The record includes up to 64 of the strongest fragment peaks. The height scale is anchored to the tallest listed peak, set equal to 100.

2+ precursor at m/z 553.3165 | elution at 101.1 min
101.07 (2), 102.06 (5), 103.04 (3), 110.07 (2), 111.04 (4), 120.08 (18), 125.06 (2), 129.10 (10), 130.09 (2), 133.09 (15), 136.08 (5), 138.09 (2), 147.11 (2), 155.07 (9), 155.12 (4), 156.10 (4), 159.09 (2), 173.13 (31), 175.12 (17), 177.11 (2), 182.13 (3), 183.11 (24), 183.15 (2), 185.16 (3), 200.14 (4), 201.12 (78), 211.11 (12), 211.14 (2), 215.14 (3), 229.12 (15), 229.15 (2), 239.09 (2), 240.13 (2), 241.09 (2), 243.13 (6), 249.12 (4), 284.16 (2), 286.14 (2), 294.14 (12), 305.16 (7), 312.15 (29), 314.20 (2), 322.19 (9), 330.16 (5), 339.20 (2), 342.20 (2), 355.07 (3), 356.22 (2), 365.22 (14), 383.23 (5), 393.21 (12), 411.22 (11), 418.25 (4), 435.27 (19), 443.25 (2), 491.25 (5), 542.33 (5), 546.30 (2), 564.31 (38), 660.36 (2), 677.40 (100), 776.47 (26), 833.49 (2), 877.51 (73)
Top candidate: Q[+0.9840]VTVLELFR (99%)
Modifications: deamidation on Q1
Monoisotopic mass: 1104.6179 Da
Error: +0.5 ppm
Bonds covered: 7 of 8
Explained peaks: 102.06 = a1 | 120.08 = imm(F) | 175.12 = y1 | 201.12 = a2 | 211.11 = b2-H2O | 215.14 = int LE-CO | 229.12 = b2 | 243.13 = int LE | 305.16 = y2-NH3 | 312.15 = b3-H2O | 322.19 = y2 | 330.16 = b3 | 339.20 = y5 2+ | 342.20 = int VLE | 356.22 = int LEL | 411.22 = b4-H2O | 418.25 = y3-NH3 | 435.27 = y3 | 443.25 = int TVLE | 546.30 = y4-H2O | 564.31 = y4 | 660.36 = y5-NH3 | 677.40 = y5 | 776.47 = y6 | 877.51 = y7

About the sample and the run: Sample species: Homo sapiens. Sample conditions: material: ejaculated spermatozoa. Protease for the digest: trypsin. Fragmentation by HCD.